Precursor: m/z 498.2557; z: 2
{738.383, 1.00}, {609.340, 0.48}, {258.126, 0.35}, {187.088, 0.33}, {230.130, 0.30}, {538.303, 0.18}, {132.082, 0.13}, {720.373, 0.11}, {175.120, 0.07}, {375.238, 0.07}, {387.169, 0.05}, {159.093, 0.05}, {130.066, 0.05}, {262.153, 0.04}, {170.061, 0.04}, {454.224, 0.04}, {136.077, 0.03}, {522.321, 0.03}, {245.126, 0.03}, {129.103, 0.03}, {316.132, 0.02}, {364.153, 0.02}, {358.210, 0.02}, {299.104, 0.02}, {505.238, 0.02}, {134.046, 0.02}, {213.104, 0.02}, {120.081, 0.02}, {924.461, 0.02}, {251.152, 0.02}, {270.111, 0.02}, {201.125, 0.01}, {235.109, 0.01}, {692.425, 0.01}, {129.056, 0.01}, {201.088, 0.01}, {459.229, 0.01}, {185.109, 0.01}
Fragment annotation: 175.120 is y1 | 262.153 is y2 | 375.238 is y3 | 538.303 is y4 | 609.340 is y5 | 738.383 is y6 | 924.461 is y7 | 258.126 is b2 | 387.169 is b3 | 245.126 is y2-NH3 | 358.210 is y3-NH3 | 720.373 is y6-H2O | 454.224 is y7-NH3++ | 230.130 is a2 | 201.088 is internal EA | 201.125 is internal LS | 235.109 is internal AY | 316.132 is internal WE | 364.153 is internal EAY | 136.077 is imm(Y) | 159.093 is imm(W)
Peptide: AWEAYLSR (99%)
Modifications: none; Calculated monoisotopic mass: 994.4872 Da; Explained intensity: 79%; Bond coverage: 7 of 7; Source protein: Uridine 5'-monophosphate synthase (UMPS, P11172); Residues: 470-477; Measured neutral mass: 994.497 Da; Order taken from the database: none

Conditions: Taxonomy: Homo sapiens. Peptide fragmentation: HCD.